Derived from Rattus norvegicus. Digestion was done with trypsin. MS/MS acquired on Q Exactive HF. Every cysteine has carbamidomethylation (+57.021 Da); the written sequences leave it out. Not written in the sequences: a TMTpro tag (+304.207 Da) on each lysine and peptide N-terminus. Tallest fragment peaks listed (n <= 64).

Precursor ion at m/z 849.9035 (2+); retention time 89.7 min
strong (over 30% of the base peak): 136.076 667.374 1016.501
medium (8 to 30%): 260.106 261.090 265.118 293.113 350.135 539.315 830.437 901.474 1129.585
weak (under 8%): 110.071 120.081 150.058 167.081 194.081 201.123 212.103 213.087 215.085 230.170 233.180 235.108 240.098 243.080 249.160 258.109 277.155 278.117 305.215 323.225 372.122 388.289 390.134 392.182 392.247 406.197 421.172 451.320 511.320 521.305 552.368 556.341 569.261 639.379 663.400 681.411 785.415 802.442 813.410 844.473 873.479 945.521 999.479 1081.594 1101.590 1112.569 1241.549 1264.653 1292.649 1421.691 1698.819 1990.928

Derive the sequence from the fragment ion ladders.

The precursor, m/z 849.9035 with charge state 2+, has neutral mass 1697.792 Da.

b-ion ladder, read starting at the N-terminus, from a single proton (1.007):
b1 392.247: +391.240 = S with the terminal +304.21
b2 539.315: +147.068 = F
b3 667.374: +128.059 = Q
b4 830.437: +163.063 = Y
b5 901.474: +71.037 = A
b6 1016.501: +115.027 = D
b7 1129.585: +113.084 = L/I
b8 1292.649: +163.064 = Y
b9 1421.691: +129.042 = E
Whole peptide (MH+, less water) minus the last b ion: 259.10 = perhaps C(+57.02) + V, or M + Q (order unknown)

Reading, N- to C-terminus: SFQYADLYE<259.10> (unresolved stretches are given as masses). L = Leu or Ile.

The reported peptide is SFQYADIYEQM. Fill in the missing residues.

QM weighs 259.099, for the gap of 259.10.
Peptide mass: 1697.793 Da (calculated).

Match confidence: 0.99
What each peak is: 1016.50 (b6), 667.37 (b3), 136.08 (immonium Y), 830.44 (b4), 293.11 (int YE), 1129.59 (b7), 260.11 (y2-H2O), 901.47 (b5), 261.09 (y2-NH3), 539.32 (b2), 265.12 (int YE-CO), 350.14 (int YAD), 240.10 (int EQ-H2O), 150.06 (y1), 392.25 (b1), 406.20 (int IYE), 278.12 (y2), 802.44 (a4), 1292.65 (b8), 1101.59 (a7), 999.48 (b6-NH3), 120.08 (immonium F), 305.22 (whole tag), 392.18 (int DIY), 639.38 (a3), 258.11 (int EQ), 390.13 (y3-NH3), 421.17 (int YEQ), 249.16 (int IY-CO), 813.41 (b4-NH3), 511.32 (a2), 277.16 (int IY), 1264.65 (a8), 1421.69 (b9), 873.48 (a5), 235.11 (int YA), 521.31 (b2-H2O)